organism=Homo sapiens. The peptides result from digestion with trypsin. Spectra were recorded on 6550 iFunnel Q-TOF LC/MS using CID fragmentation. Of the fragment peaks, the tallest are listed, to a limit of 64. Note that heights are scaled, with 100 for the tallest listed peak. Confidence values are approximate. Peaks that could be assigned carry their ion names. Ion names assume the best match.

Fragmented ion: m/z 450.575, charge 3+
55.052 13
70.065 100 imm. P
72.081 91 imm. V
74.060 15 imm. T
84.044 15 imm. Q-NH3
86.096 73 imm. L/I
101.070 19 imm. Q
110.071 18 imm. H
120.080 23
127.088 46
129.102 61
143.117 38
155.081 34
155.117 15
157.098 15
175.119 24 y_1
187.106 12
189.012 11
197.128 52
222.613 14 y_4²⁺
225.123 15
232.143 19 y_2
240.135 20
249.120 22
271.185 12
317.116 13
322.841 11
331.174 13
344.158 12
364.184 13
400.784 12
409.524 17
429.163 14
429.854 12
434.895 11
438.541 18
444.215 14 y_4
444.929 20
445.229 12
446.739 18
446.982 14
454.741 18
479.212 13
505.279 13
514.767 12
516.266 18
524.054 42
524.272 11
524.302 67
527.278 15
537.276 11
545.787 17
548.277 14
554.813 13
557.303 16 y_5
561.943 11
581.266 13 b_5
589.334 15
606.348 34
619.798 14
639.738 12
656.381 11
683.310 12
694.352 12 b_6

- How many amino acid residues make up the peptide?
  12 residues long.

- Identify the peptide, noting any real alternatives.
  {"HVTQDIVLPDGR": 0.98}

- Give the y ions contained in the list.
  y1, y2, y4 and y5.